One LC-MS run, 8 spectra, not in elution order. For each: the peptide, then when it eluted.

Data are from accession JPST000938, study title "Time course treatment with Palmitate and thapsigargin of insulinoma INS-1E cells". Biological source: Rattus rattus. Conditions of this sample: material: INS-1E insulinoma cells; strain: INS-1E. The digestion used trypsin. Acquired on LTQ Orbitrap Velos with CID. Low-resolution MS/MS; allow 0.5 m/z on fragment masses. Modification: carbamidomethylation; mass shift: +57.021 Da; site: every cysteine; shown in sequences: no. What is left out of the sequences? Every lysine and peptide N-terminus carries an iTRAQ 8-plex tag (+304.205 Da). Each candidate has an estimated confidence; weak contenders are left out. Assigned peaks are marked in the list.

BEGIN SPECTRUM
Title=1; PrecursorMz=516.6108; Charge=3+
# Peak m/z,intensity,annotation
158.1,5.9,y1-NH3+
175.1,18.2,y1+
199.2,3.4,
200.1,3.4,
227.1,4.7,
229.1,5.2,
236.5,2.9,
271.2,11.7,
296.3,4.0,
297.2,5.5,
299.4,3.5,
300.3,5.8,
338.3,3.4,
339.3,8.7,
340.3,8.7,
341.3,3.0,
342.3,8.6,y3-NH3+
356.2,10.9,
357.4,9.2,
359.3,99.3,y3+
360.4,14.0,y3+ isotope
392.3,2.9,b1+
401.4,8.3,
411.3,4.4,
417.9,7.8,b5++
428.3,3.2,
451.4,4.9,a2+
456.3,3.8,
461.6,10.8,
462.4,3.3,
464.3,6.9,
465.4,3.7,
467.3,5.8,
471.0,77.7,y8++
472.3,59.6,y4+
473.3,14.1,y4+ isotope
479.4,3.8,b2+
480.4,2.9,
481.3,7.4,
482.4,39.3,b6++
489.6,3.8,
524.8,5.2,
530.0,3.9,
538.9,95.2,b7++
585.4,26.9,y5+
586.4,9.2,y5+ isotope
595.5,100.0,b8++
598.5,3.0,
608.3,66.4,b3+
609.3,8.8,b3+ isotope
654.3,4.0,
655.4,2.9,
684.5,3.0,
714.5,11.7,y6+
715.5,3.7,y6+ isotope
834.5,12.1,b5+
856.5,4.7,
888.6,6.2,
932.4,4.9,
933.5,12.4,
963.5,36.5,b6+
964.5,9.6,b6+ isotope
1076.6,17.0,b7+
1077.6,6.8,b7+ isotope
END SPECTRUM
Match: SSEPEEIIPSR - high, 99%
Eluted at 47.6 min

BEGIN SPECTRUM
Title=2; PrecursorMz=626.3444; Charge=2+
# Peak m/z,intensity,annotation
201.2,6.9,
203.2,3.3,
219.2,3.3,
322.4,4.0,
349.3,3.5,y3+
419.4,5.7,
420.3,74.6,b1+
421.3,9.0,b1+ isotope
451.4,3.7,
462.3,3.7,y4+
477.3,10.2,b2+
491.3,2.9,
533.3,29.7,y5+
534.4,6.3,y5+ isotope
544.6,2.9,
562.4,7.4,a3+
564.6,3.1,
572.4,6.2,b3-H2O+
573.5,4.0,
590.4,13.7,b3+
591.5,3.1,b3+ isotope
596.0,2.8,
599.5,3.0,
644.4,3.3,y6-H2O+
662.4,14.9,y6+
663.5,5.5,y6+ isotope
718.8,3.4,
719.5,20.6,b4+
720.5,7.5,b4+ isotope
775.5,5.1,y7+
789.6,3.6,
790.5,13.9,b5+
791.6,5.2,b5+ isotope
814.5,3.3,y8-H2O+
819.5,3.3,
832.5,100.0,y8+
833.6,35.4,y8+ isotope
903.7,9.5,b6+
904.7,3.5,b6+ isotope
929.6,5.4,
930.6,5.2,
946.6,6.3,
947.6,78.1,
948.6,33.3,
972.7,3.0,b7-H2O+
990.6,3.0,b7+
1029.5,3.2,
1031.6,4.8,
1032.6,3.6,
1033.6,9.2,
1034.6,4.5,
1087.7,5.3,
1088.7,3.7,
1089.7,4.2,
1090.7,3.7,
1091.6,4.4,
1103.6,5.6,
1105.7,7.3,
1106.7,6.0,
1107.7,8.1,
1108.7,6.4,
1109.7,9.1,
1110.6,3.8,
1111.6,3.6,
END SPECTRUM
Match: DGIEALSSR - fairly high, 90%
Eluted at 45.3 min

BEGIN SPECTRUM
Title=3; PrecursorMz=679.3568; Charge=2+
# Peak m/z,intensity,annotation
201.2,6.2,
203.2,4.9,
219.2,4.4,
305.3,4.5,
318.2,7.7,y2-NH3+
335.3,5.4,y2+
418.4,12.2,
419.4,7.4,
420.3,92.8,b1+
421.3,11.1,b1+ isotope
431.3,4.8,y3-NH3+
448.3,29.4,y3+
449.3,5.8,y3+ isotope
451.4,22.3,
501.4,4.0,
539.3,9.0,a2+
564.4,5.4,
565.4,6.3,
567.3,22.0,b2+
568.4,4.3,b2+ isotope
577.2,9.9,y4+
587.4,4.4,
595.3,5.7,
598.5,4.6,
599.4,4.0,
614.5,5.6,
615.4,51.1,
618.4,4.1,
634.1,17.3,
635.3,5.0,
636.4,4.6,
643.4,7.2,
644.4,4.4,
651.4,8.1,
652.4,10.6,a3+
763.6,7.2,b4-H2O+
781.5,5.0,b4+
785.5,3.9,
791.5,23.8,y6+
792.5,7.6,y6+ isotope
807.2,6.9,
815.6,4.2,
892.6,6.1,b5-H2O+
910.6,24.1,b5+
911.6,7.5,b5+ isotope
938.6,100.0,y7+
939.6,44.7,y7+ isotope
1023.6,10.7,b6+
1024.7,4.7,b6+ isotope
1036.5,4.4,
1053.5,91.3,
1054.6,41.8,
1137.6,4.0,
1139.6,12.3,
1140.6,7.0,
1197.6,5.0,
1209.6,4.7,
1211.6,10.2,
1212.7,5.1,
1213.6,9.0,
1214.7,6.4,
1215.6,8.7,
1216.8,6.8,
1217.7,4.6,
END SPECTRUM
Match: DFITEICR - fairly high, 95%
Eluted at 62.3 min

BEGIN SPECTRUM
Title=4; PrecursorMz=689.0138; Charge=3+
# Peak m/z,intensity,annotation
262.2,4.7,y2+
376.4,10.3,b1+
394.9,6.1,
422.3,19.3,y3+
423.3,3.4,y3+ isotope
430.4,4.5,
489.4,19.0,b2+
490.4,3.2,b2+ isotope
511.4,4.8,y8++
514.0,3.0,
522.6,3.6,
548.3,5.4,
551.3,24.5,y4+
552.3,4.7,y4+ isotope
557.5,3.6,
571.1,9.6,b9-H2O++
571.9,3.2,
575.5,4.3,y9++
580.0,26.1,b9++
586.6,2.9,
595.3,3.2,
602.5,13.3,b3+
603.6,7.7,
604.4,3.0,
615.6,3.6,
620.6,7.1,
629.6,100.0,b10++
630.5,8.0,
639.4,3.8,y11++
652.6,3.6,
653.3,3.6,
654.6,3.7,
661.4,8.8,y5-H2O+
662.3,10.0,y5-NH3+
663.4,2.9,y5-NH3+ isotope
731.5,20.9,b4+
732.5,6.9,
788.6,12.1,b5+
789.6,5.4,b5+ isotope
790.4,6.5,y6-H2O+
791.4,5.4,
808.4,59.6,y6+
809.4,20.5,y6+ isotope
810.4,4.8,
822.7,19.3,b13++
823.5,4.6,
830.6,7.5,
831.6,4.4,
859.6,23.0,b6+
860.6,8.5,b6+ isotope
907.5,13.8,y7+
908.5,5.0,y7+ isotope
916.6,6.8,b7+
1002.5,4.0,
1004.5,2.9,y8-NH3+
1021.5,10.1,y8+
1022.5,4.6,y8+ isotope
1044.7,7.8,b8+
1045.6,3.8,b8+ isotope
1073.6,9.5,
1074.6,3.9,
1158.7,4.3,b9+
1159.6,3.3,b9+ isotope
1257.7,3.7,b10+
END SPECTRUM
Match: AILEGAGQNVEQECSR - high, 99%
Eluted at 53.8 min

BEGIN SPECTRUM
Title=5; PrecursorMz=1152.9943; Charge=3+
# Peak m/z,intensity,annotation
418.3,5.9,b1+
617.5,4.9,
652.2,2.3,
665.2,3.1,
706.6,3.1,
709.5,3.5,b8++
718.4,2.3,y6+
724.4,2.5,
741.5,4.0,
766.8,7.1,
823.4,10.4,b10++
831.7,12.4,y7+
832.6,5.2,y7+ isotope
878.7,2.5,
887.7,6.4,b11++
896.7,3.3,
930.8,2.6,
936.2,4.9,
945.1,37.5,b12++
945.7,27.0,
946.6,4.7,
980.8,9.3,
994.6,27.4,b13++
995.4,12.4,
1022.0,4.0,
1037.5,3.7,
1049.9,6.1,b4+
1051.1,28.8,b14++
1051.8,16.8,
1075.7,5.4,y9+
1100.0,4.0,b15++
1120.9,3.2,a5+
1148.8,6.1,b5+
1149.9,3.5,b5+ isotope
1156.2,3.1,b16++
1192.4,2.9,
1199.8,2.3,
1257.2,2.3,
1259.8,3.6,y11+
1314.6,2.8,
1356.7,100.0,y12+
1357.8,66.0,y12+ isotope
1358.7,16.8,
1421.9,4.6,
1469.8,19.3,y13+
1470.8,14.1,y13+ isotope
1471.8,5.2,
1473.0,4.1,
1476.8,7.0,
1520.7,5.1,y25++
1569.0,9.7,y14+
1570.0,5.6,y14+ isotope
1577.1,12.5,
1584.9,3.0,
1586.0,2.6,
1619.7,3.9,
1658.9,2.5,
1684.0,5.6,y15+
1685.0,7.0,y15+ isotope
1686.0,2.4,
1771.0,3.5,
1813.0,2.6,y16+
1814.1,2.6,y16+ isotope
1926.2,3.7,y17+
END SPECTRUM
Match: LAQKVPTANLEDVLPLAEDLTEILSR - high, 99%
Eluted at 99.9 min

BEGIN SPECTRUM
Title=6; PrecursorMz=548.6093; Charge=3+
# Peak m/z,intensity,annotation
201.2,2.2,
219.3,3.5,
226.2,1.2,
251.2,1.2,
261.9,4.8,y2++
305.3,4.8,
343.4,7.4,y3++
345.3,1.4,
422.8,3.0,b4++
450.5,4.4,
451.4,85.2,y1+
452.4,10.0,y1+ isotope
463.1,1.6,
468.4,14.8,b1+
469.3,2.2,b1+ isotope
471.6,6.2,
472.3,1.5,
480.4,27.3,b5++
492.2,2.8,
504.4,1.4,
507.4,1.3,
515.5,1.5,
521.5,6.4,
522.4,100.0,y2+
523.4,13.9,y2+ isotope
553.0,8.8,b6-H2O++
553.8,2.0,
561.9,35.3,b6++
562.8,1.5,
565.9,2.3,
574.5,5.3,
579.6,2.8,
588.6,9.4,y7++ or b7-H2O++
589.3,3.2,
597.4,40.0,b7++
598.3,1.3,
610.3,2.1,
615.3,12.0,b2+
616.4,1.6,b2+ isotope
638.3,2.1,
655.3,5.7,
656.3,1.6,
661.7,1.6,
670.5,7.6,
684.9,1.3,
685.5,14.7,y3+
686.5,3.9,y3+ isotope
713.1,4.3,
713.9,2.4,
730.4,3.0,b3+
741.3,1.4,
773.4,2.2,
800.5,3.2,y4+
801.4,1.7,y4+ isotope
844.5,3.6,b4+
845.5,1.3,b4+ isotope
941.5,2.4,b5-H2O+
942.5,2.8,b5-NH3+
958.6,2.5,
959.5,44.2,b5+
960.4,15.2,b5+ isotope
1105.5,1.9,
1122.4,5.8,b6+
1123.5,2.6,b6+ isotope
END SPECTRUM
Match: YM(ox)DNDYAK - high, 99%
Eluted at 35.3 min

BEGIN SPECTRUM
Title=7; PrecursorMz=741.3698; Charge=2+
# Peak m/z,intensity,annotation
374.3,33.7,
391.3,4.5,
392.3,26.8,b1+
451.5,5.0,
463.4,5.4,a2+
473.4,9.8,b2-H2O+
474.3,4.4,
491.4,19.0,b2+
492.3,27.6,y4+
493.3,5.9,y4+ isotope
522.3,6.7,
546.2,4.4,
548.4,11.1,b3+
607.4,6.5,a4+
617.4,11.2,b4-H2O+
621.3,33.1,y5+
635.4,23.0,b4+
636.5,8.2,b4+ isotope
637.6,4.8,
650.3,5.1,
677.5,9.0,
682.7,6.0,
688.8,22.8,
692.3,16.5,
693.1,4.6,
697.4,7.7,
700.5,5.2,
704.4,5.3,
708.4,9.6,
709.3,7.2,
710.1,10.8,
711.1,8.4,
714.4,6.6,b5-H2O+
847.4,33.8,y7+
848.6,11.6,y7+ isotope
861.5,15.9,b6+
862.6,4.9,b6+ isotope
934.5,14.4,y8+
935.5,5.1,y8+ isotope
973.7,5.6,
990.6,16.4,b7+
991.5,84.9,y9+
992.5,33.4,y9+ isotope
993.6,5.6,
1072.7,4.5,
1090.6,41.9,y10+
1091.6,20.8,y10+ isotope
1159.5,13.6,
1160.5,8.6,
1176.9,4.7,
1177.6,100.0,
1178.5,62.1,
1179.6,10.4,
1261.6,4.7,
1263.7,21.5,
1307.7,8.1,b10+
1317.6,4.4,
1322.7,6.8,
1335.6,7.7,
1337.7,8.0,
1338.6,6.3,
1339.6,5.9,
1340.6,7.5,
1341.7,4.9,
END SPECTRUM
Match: SVGSPEESTER - high, 98%
Eluted at 20.9 min

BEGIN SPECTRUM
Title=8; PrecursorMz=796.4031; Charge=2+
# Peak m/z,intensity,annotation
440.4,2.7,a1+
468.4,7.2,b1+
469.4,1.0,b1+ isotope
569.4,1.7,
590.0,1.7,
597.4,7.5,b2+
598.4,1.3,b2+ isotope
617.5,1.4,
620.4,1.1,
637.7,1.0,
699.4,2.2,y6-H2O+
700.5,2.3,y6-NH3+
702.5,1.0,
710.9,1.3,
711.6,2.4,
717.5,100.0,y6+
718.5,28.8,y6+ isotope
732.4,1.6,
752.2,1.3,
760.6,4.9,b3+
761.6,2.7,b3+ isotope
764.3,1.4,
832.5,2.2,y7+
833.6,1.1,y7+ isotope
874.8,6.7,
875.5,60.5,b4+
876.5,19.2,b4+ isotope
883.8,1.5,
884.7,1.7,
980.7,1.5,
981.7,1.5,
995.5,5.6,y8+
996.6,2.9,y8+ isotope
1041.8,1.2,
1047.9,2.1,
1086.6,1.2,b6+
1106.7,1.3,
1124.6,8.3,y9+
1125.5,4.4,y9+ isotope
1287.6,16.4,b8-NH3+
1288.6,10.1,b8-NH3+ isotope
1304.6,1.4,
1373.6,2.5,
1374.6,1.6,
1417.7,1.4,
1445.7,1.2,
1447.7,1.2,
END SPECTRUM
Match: YEYDPNFAIR - high, 99%
Eluted at 61.9 min